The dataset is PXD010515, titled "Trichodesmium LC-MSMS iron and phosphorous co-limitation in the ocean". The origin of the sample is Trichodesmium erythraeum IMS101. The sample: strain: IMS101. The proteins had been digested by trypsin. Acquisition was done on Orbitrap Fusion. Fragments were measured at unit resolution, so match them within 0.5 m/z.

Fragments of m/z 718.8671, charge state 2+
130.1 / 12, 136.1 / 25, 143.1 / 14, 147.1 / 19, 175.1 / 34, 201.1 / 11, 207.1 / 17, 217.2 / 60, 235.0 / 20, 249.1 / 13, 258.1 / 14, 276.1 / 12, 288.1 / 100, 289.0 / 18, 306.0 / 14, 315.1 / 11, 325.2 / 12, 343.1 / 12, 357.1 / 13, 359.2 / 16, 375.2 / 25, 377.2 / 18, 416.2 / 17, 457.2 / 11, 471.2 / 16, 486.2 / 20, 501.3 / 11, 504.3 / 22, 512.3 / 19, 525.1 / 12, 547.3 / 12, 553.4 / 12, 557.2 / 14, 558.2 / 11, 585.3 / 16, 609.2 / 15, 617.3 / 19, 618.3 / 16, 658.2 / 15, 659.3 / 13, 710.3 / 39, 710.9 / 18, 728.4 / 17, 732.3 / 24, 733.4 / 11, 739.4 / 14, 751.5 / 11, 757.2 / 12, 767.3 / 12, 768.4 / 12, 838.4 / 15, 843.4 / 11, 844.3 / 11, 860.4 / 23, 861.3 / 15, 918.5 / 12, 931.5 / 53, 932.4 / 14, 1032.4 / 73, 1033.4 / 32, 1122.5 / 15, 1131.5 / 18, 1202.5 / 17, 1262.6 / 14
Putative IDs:
* FSAVTAQDIEVEK, probability 99%
Elemental formula: C63H101N15O23; Calculated monoisotopic mass: 1435.7195 Da; Cleavages seen: 11 of 12; Neutral mass: 1435.720 Da; Order not fixed by the main ion series: F1-S2
Fragment assignments:
mz,ion
147.1,y1
207.1,a2
217.2,b2-H2O
235.0,b2
258.1,y2-H2O
276.1,y2
288.1,b3-H2O
306.0,b3
375.2,y3
377.2,a4
486.2,y4-H2O
504.3,y4
617.3,y5
710.3,parent-H2O++
732.3,y6
733.4,y6 iso1
843.4,y7-NH3
860.4,y7
861.3,y7 iso1
931.5,y8
932.4,y8 iso1
1032.4,y9
1033.4,y9 iso1
1131.5,y10
1202.5,y11
1262.6,a12